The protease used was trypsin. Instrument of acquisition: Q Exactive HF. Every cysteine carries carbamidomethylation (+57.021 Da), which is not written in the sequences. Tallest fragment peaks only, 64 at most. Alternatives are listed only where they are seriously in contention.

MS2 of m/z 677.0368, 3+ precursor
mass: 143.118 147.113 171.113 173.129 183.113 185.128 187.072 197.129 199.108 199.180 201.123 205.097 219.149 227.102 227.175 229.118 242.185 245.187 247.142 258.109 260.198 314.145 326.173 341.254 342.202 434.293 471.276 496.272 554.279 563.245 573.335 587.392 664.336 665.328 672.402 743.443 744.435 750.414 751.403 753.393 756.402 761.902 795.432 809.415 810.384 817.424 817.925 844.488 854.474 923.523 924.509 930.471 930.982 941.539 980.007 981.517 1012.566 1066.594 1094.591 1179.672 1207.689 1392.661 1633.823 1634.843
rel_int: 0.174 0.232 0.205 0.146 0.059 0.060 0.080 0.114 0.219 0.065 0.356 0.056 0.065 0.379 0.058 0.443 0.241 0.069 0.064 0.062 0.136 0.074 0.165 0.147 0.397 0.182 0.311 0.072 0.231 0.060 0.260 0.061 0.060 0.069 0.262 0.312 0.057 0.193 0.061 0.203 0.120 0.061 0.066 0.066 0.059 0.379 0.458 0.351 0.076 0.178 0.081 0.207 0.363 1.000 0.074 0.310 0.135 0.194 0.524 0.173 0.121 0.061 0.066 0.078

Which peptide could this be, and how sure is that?
IDLIATGFGEAPTAVNQAIK
Confidence in the match: 99%

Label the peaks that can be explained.
147.11 (y1), 201.12 (a2), 229.12 (b2), 242.19 (y2-H2O), 258.11 (GEA internal), 260.20 (y2), 314.15 (NQA internal), 342.20 (b3), 471.28 (y9^2+), 573.34 (y5), 672.40 (y6), 743.44 (y7), 844.49 (y8), 923.52 (y9-H2O), 924.51 (y9-NH3), 941.54 (y9)

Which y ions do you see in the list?
y1, y2, y5, y6, y7, y8 and y9.

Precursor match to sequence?
We calculate m/z 677.0370, so the error is -0.3 ppm.

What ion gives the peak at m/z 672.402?
The peak at m/z 672.402 is y6: the last 6 residues (VNQAIK), charge 1+.

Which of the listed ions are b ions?
b2 and b3.